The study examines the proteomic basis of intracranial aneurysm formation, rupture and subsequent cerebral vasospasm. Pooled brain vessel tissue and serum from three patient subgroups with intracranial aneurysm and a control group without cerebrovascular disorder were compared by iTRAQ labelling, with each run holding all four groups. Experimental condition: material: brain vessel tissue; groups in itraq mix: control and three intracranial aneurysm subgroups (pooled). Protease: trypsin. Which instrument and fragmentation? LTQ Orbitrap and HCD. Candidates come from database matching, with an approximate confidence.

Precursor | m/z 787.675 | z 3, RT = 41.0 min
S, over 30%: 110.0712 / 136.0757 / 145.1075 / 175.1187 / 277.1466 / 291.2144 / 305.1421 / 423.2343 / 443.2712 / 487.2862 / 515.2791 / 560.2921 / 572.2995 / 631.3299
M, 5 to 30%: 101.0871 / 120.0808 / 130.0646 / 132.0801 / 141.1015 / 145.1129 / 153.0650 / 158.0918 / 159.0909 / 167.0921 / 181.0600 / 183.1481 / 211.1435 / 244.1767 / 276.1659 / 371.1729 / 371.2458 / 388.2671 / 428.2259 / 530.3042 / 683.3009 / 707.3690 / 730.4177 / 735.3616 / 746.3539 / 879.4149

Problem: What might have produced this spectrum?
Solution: [iTRAQ4plex]-C[Carbamidomethyl]PIGYSGLSC[Carbamidomethyl]ESC[Carbamidomethyl]DAHFTR (confidence 99%)

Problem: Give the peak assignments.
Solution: 175.1187 y1 +R; 276.1659 y2 +T; 423.2343 y3 +F; 560.2921 y4 +H; 631.3299 y5 +A; 746.3539 y6 +D; 305.1421 b1 +[iTRAQ4plex]-C[Carbamidomethyl]; 515.2791 b3 +PI; 572.2995 b4 +G; 735.3616 b5 +Y; 879.4149 b7 +SG; 158.0918 y1-17; 277.1466 a1; 487.2862 a3; 707.3690 a5; 183.1481 internal-PI-28; 211.1435 internal-PI; 110.0712 imm H; 120.0808 imm F; 136.0757 imm Y; 145.1075 whole tag

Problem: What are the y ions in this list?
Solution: y1, y2, y3, y4, y5 and y6.

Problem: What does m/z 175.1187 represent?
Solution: The ion at m/z 175.1187 is y1, corresponding to the last residue (R), charge 1+.